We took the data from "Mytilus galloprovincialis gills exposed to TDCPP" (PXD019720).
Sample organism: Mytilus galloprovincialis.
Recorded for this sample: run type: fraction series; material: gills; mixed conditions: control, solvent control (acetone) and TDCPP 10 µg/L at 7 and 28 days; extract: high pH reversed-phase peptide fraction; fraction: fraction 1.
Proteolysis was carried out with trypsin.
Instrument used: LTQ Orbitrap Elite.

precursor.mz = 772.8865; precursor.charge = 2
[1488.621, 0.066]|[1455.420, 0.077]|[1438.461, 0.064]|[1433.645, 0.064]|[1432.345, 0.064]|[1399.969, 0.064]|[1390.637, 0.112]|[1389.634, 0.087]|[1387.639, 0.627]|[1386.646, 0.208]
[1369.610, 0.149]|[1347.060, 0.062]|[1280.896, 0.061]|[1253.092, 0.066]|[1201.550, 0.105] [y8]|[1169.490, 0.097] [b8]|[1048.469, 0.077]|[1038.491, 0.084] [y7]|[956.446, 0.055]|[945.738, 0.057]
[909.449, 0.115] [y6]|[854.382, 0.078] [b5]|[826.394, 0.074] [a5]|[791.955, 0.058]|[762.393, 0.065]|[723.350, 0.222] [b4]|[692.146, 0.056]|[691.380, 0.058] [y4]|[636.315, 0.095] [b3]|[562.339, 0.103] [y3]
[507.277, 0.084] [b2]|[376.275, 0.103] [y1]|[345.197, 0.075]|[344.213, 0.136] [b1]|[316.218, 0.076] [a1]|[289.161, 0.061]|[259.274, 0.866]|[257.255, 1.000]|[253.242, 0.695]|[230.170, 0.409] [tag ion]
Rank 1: [TMT6plex]-NYESMEGEK[TMT6plex]
Estimated confidence: 0.99
Modified residues: a TMT 6/10/11-plex tag on the N-terminus and a TMT 6/10/11-plex tag on K9 | Chemical formula: C60[13C]8H107N13[15N]2O23S | Precursor error: -0.6 ppm | Matched intensity: 28% | Source protein: Band 7 domain-containing protein (MGAL_10B043190, A0A8B6GGD0) | Residues: 182-190 | Order not fixed by the main ion series: G7-E8